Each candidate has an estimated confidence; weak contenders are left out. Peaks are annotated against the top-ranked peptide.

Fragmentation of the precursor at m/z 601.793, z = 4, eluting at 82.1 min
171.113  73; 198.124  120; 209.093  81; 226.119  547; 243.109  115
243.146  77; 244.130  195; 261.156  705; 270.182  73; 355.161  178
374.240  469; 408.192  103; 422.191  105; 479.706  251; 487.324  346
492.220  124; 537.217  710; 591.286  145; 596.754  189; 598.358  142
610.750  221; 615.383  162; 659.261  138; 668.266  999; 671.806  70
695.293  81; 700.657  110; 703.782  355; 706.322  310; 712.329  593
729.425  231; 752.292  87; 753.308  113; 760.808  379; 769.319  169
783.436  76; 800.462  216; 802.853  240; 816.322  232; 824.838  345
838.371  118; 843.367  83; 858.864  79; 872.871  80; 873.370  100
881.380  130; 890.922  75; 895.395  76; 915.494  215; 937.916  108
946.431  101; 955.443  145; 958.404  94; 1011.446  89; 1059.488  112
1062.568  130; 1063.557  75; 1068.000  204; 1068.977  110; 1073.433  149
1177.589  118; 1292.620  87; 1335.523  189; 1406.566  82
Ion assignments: 171.113 int. GI | 198.124 int. PQ-28 | 226.119 int. PQ | 243.109 int. NQ | 243.146 y2-18 | 244.130 y2-17 | 261.156 y2 | 270.182 b3 | 355.161 int. PQE | 374.240 y3 | 487.324 y4 | 492.220 int. PQEH | 591.286 int. PQEHV | 598.358 y5-17 | 615.383 y5 | 671.806 b12^2 | 712.329 y18^3 | 729.425 y6 | 783.436 y7-17 | 800.462 y7 | 802.853 b14^2 | 838.371 b15^2 | 890.922 y15^2 | 895.395 b16^2 | 915.494 y8 | 946.431 y16-18^2 | 955.443 y16^2 | 1059.488 y18-17^2 | 1062.568 y9 | 1068.000 y18^2 | 1177.589 y10 | 1292.620 y11
Assignment: VGIPQEHVDHDDFDANQLLNK
Conf.: 99%
Formula: C104H158N30O36; Share of listed intensity explained: 50%; Bonds covered: 13 of 20; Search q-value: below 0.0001; Source protein: Disabled homolog 2 (Dab2, P98078); Residues: 688-708; Observed mass: 2403.143 Da; Order taken from the database: V1-I3, P4-Q5, H7-H10, N20-K21

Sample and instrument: The biological source of the sample is Mus musculus. The proteins had been digested by trypsin. Acquisition: HCD on Orbitrap Exploris 480.